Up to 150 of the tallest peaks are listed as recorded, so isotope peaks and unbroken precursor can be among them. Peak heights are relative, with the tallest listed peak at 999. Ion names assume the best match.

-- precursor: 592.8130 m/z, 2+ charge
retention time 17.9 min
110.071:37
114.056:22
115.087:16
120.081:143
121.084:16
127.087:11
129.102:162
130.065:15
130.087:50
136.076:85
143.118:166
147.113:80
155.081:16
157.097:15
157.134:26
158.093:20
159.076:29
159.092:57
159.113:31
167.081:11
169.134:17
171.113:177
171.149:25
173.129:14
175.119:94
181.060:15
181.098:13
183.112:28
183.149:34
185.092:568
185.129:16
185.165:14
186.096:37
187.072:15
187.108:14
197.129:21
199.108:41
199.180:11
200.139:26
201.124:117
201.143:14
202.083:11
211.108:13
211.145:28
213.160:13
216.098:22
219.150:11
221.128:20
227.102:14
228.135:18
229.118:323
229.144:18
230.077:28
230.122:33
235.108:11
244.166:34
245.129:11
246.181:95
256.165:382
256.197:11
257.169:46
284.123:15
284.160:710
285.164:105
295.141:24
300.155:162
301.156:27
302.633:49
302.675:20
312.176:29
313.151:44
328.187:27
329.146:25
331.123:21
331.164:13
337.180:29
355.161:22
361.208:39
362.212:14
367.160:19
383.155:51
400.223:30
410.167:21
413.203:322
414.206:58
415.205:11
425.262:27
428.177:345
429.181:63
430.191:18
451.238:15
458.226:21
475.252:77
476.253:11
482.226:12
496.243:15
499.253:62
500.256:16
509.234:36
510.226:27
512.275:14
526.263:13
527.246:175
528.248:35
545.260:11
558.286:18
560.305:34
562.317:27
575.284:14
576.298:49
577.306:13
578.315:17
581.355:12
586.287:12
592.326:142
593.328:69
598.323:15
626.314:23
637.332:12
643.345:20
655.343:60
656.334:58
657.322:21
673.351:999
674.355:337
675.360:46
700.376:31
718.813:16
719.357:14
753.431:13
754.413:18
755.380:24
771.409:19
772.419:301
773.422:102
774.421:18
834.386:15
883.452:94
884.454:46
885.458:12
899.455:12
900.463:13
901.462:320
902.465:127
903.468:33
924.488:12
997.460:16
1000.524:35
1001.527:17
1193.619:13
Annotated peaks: 147.113 y1 | 246.181 y2 | 361.208 y3 | 475.252 y4 | 576.298 y5 | 673.351 y6 | 337.180 y6^2 | 772.419 y7 | 901.462 y8 | 451.238 y8^2 | 1000.524 y9 | 114.056 b1 | 185.092 b2 | 284.160 b3 | 413.203 b4 | 512.275 b5 | 129.102 y1-H2O | 130.087 y1-NH3 | 458.226 y4-NH3 | 558.286 y5-H2O | 655.343 y6-H2O | 754.413 y7-H2O | 883.452 y8-H2O | 167.081 b2-H2O | 157.097 a2 | 256.165 a3 | 143.118 internal-AV-CO | 169.134 internal-VP-CO | 171.113 internal-AV | 181.098 internal-PT-H2O | 197.129 internal-VP | 199.108 internal-PT | 201.124 internal-VE-CO | 202.083 internal-ND-CO | 211.108 internal-VE-H2O | 216.098 internal-TN | 229.118 internal-VE | 230.077 internal-ND | 295.141 internal-PTN-H2O | 300.155 internal-AVE | 313.151 internal-PTN | 328.187 internal-VEV | 329.146 internal-NDV | 331.123 internal-TND | 428.177 internal-PTND | 430.191 internal-TNDV | 527.246 internal-PTNDV | 186.096 b2 13C | 230.122 internal-VE 13C | 257.169 a3 13C | 285.164 b3 13C | 301.156 internal-AVE 13C | 362.212 y3 13C | 414.206 b4 13C | 429.181 internal-PTND 13C | 476.253 y4 13C | 528.248 internal-PTNDV 13C | 577.306 y5 13C | 674.355 y6 13C | 675.360 y6 13C2 | 773.422 y7 13C | 774.421 y7 13C2 | 884.454 y8-H2O 13C | 885.458 y8-H2O 13C2 | 902.465 y8 13C | 903.468 y8 13C2 | 1001.527 y9 13C
Peptide candidates:
- (ac)-AAVEVPTNDVK, 0.99
PTMs: acetylation on the N-terminus
Molecular formula: C51H85N13O19
Share of listed intensity explained: 77%
Bonds covered: 10 of 10
Protein: Small ribosomal subunit protein uS7c (LOC100821763, I1ITW0)
Organism: Brachypodium distachyon
Observed mass: 1183.611 Da
Order taken from the database: none

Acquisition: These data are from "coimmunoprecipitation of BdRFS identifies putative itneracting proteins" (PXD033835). Species: Brachypodium distachyon. Recorded for this sample: material: leaf; health: healthy; extract: co-immunoprecipitation eluate, in-gel trypsin digest. Digested with trypsin. Mass spectrometer: Q Exactive HF. Fragmentation method: HCD.